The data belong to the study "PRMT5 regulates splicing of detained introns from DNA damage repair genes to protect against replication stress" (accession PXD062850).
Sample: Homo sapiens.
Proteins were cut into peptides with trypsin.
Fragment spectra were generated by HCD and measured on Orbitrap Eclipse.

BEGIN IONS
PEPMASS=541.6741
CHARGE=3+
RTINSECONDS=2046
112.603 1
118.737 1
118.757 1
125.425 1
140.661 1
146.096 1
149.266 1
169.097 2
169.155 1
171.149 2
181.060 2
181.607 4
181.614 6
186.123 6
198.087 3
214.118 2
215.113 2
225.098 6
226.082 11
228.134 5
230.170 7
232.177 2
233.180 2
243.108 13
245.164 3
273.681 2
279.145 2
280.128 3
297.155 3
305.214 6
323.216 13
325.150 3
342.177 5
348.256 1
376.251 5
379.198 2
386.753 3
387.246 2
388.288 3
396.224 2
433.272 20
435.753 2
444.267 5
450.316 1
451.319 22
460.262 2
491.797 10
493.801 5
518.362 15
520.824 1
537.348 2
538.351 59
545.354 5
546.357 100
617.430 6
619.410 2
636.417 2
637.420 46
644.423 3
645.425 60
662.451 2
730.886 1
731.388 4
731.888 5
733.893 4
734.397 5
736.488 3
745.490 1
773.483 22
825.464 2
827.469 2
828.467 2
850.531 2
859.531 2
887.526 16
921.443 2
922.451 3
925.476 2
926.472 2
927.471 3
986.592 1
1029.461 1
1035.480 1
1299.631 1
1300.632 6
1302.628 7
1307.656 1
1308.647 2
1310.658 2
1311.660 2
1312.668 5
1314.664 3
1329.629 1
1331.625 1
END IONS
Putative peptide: (tmtpro)-AGLVQNVVSK(tmtpro) - secure, 99%
Elemental formula: C60[13C]14H129N15[15N]4O20
Share of listed intensity explained: 67%
Bonds covered: 9 of 9
Residues whose order the peaks leave open: none
Ions assigned:
546.357 b3
645.425 b4
538.351 y2
637.420 y3
773.483 b5
451.319 y1
433.272 b2
887.526 b6
518.362 a3
243.108 internal QN
186.123 internal NV-CO
305.214 cleaved tag
617.430 a4
228.134 internal VQ
376.251 b1
342.177 internal VQN
736.488 y4
214.118 internal NV
859.531 a6
619.410 y3-H2O
215.113 internal QN-CO
850.531 y5
348.256 a1
986.592 b7
745.490 a5